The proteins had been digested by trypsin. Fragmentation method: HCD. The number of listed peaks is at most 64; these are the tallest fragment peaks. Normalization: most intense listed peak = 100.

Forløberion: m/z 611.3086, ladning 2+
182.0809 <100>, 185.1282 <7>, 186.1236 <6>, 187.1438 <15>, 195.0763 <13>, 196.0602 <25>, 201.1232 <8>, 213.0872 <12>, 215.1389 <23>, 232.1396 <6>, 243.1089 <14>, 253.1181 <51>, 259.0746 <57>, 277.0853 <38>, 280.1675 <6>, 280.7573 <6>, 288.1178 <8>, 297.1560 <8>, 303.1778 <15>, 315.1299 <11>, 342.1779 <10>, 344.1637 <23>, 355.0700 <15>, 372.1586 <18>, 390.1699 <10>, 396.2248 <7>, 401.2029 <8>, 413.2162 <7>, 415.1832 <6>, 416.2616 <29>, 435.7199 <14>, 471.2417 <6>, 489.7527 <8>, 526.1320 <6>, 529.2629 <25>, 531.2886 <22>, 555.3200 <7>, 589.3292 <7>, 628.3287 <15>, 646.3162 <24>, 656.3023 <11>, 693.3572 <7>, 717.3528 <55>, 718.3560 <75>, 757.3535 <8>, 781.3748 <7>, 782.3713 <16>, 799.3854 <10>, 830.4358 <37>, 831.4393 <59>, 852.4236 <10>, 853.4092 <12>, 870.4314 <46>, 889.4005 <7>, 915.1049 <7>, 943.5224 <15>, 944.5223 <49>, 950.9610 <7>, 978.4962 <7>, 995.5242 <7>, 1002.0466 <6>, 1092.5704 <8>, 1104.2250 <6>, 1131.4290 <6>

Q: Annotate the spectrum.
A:
mz,ion
182.0809,y1
187.1438,a2
215.1389,b2
243.1089,GNA internal
253.1181,y2
288.1178,TDA internal
315.1299,DAQ internal
342.1779,VGNA internal
401.2029,b4
529.2629,b5
628.3287,b6
693.3572,y7
782.3713,b8-NH3
852.4236,b9-H2O
853.4092,b9-NH3
870.4314,b9

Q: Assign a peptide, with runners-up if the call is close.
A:
  LTDAQVGNAVAY: almost certain